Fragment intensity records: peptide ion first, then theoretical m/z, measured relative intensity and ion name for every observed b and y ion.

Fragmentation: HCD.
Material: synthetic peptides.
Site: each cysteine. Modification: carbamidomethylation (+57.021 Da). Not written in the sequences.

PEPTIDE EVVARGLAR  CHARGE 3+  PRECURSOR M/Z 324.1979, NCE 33
175.119 27 y1
246.156 6 y2
286.685 11 y5^2
322.204 100 y6^2
359.240 3 y3
371.738 93 y7^2
416.262 25 y4
421.272 7 y8^2
555.325 11 b5

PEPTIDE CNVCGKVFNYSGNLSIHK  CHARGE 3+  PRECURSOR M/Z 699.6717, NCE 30
147.113 21 y1
275.081 100 b2
284.172 57 y2
374.149 57 b3
397.256 10 y3
428.238 4 y8^2
484.288 27 y4
509.769 3 y9^2
534.180 3 b4
540.242 5 b9^2
566.791 3 y10^2
591.201 3 b5
597.372 13 y5
711.415 10 y6
768.436 60 y7
782.418 19 y14^2
818.365 17 b7
855.468 83 y8
862.433 42 y15^2
911.967 26 y16^2
965.433 10 b8
968.989 5 y17^2
1018.532 37 y9
1079.476 5 b9
1132.575 25 y10
1279.643 25 y11
1378.711 10 y12

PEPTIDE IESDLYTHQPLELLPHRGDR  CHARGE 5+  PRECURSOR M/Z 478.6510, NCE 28
175.119 10 y1
243.134 24 b2
246.465 6 y6^3
284.160 1 y7^3
320.667 3 y5^2
330.166 2 b3
347.167 1 y3
369.194 100 y6^2
425.736 21 y7^2
434.914 2 y11^3
445.193 7 b4
482.278 38 y8^2
523.287 8 y13^3
544.256 23 b9^2
546.799 57 y9^2
556.969 14 y14^3
558.277 4 b5
592.783 6 b10^2
603.341 2 y10^2
611.324 17 y15^3
640.327 2 y5
649.018 9 y16^3
651.867 19 y11^2
687.361 2 y17^3
713.846 6 b12^2
715.897 6 y12^2
737.380 2 y6
959.447 2 b8
1087.505 6 b9
1184.558 2 b10
1297.642 2 b11
1426.685 3 b12

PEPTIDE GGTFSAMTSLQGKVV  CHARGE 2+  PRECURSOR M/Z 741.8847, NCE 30
118.086 20 y1
216.098 68 b3
217.155 47 y2
345.250 17 y3
402.271 97 y4
450.198 16 b5
521.235 16 b6
530.330 35 y5
643.414 28 y6
652.276 22 b7
713.374 16 y14^2
730.446 41 y7
831.493 89 y8
962.534 79 y9
1033.571 58 y10
1120.603 100 y11

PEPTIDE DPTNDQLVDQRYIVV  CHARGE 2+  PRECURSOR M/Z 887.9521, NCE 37
118.086 3 y1
213.087 28 b2
217.155 12 y2
314.135 25 b3
428.178 21 b4
543.205 22 b5
641.805 5 b11^2
649.403 10 y5
671.263 11 b6
777.462 100 y6
784.347 9 b7
883.416 3 b8
892.489 35 y7
991.557 32 y8
1104.641 26 y9
1232.700 17 y10
1282.602 3 b11
1347.727 15 y11
1461.770 10 y12
1562.817 8 y13

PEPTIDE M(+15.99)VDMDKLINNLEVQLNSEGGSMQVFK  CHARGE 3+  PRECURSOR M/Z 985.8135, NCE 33
147.113 75 y1
197.128 40 y3^2
247.111 51 b2
294.181 81 y2
362.138 53 b3
393.250 39 y3
521.308 34 y4
595.781 55 b10^2
608.205 26 b5
652.323 30 b11^2
796.402 27 y7
830.408 24 b14^2
849.384 55 b7
853.424 100 y8
962.469 65 b8
982.466 43 y9
1069.498 85 y10
1076.511 53 b9
1183.541 95 y11
1296.625 49 y12
1297.651 37 y23^2
1424.684 26 y13
1432.681 60 b12

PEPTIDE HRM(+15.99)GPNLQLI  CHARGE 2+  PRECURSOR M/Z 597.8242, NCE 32
132.102 7 y1
245.186 10 y2
294.167 6 b2
355.164 15 b6^2
373.245 2 y3
411.706 30 b7^2
475.735 100 b8^2
498.224 3 b4
532.277 19 b9^2
709.320 7 b6
822.404 16 b7
950.463 12 b8

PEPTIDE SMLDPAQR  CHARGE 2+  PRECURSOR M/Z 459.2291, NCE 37
175.119 10 y1
219.080 13 b2
236.137 7 y4^2
303.178 2 y2
332.164 1 b3
374.215 4 y3
471.267 100 y4
586.294 6 y5
699.378 7 y6
830.419 1 y7

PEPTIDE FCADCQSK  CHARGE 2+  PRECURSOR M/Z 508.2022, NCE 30
147.113 12 y1
234.145 8 y2
308.106 26 b2
362.203 2 y3
434.668 17 y7^2
522.234 20 y4
637.261 28 y5
708.298 100 y6
868.329 38 y7

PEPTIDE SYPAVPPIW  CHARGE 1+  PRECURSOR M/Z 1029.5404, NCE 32
205.097 2 y1
251.103 1 b2
318.181 3 y2
348.155 3 b3
415.234 9 y3
419.193 5 b4
512.287 100 y4
518.261 2 b5
611.355 1 y5
779.445 1 y7

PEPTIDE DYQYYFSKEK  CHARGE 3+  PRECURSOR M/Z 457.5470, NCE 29
147.113 38 y1
276.155 19 y2
279.098 16 b2
319.679 10 y5^2
401.211 29 y6^2
404.250 10 y3
407.156 12 b3
482.742 29 y7^2
491.282 71 y4
546.772 3 y8^2
628.303 4 y9^2
638.351 100 y5
801.414 59 y6
964.477 10 y7

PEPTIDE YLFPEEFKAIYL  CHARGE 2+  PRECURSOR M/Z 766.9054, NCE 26
132.102 4 y1
277.155 100 b2
295.165 34 y2
424.223 18 b3
521.276 1 b4
555.297 59 y9^2
563.284 6 b9^2
607.381 5 y5
619.826 2 b10^2
628.832 60 y10^2
701.358 2 b11^2
754.450 6 y6
779.361 3 b6
883.492 6 y7
926.429 2 b7
1012.535 8 y8
1054.524 1 b8
1109.588 81 y9
1125.562 17 b9
1238.646 23 b10
1256.656 18 y10
1369.740 1 y11
1401.709 2 b11

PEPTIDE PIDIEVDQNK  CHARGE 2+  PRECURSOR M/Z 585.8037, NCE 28
147.113 16 y1
211.144 55 b2
261.156 9 y2
326.171 56 b3
389.214 10 y3
439.255 18 b4
504.241 20 y4
537.277 7 y9^2
568.298 20 b5
603.310 21 y5
667.366 9 b6
732.352 39 y6
782.393 9 b7
845.436 23 y7
910.452 4 b8
960.463 100 y8
1073.547 21 y9